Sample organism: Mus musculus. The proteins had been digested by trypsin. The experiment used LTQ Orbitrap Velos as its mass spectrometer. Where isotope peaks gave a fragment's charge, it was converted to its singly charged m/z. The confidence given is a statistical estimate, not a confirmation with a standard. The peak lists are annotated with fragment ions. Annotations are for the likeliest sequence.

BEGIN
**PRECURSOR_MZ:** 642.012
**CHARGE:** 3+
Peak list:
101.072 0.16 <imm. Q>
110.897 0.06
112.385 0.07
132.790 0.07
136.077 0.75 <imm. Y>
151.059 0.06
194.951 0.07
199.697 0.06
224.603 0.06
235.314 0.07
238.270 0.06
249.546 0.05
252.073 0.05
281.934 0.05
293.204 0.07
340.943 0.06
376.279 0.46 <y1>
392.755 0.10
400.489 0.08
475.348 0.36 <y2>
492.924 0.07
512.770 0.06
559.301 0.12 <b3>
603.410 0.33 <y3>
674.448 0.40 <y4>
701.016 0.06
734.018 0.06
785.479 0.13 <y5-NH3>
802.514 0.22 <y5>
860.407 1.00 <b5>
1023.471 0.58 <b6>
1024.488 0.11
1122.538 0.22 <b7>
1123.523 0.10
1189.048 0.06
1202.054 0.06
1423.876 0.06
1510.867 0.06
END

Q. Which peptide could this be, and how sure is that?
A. [TMT6plex]-EEAWDYVQAQVK[TMT6plex], probability 99%

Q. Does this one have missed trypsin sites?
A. Missed cleavages: none.

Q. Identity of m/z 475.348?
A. m/z 475.348: y2, the last 2 residues (VK), charge 1+.

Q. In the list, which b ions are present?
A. b3, b5, b6 and b7.